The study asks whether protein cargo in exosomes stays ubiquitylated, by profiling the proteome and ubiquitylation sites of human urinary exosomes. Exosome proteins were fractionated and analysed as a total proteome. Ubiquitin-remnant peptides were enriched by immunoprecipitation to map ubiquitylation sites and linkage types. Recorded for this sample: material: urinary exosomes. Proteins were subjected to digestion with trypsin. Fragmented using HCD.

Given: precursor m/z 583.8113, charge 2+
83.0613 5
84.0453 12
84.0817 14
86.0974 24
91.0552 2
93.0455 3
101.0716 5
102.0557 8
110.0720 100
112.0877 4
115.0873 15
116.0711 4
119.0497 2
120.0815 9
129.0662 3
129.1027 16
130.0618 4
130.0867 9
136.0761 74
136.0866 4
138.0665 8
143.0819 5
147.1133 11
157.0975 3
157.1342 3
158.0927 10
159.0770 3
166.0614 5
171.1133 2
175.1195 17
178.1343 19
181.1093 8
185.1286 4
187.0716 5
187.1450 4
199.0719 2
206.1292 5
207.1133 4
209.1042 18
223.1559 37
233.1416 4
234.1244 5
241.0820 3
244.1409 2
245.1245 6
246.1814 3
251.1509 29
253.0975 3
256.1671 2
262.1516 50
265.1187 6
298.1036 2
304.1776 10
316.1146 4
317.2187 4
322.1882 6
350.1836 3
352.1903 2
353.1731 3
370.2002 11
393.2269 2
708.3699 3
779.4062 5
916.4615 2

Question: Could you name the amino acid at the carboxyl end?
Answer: Arginine (R)

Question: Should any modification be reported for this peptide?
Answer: No, there is none to report.

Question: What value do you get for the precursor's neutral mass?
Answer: 1165.608 Da, where the mass equals 2 times (m/z − 1.00728).

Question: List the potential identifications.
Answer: HLHALAFDSR [high]

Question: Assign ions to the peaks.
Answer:
ion	m/z
immonium H	110.07
y2	262.15
a2	223.16
b2	251.15
immonium L/I	86.10
internal HA	209.10
y1	175.12
b3-18	370.20
y1-17	158.09
immonium F	120.08
internal HA-28	181.11
b6^2	322.19
y2-17	245.12
y7	779.41
internal AL	185.13
immonium R-17	112.09
b2-18	233.14
y6	708.37
internal AL-28	157.13
internal HALA	393.23
y2-18	244.14
y8	916.46
internal ALA	256.17

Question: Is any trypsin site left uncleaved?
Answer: Missed sites: 0.

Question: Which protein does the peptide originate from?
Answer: Solute carrier family 12 member 3 (SLC12A3, P55017), residues 99 to 108.

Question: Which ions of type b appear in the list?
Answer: b2 and b6.